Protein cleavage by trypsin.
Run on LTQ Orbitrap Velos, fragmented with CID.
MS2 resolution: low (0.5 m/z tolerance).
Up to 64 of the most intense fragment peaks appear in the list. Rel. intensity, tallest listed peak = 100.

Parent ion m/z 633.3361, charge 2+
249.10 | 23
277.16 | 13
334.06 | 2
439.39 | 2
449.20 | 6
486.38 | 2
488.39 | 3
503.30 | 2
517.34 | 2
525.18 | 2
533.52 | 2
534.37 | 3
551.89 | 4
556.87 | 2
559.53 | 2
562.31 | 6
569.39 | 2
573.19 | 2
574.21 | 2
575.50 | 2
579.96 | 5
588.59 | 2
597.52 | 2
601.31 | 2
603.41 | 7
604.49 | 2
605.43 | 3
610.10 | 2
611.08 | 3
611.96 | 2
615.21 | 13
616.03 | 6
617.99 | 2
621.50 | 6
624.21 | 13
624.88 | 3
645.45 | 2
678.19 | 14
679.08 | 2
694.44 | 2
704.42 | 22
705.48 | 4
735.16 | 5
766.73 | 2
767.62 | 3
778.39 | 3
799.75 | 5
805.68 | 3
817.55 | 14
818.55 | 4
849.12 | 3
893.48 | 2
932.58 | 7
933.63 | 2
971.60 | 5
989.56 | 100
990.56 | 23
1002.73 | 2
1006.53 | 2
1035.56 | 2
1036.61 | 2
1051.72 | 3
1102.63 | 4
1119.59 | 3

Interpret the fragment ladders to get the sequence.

The uncharged mass of the precursor at m/z 633.3361 (2+) is 1264.658 Da.

Here is the y series, read from the C-terminus and starting from water plus a proton (19.018):
y? 488.39: +469.37 = a gap that this step does not resolve
y? 603.41: +115.02 = D
y? 704.42: +101.01 = T
y? 817.55: +113.13 = L/I
y? 932.58: +115.03 = D
y? 989.56: +56.98 = G
y? 1102.63: +113.07 = L/I
What is left from the last y ion to MH+: 163.03 = Y

In the b series, reading runs from the N-terminus and begins at a proton (1.007):
b2 277.16: +276.15 = a gap that fits E + F, or E + M(+15.99), or L/I + Y (order open)
b4 449.20: +172.04 = a gap that fits A + T, or D + G (order open)
b5 562.31: +113.11 = L/I
b7 778.39: +216.08 = a gap that fits C + L/I, or D + T, or E + S (order open)
b9 1006.53: +228.14 = a gap that fits D + L/I, or E + V, or M + P, or N + N (order open)
b10 1119.59: +113.06 = L/I
How far from the last b ion to MH+ minus water? 128.06 = K/Q

That gives YLGDLTD<gap 228.14>L(K/Q); these steps do not settle the rest. L stands for leucine or isoleucine, which have the same mass.

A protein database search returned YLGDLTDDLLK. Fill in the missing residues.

The gap of 228.14 is DL, calculated 228.111.
Total: 1264.655 Da calculated, 1264.658 Da from the precursor.

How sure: confident
Peaks accounted for: {"249.10": "a2", "277.16": "b2", "449.20": "b4", "488.39": "y4", "534.37": "a5", "551.89": "y10²⁺", "562.31": "b5", "603.41": "y5", "604.49": "y5+i", "624.21": "precursor-H2O²⁺", "645.45": "b6-H2O", "704.42": "y6", "705.48": "y6+i", "778.39": "b7", "817.55": "y7", "818.55": "y7+i", "932.58": "y8", "933.63": "y8+i", "971.60": "y9-H2O", "989.56": "y9", "990.56": "y9+i", "1006.53": "b9", "1102.63": "y10", "1119.59": "b10"}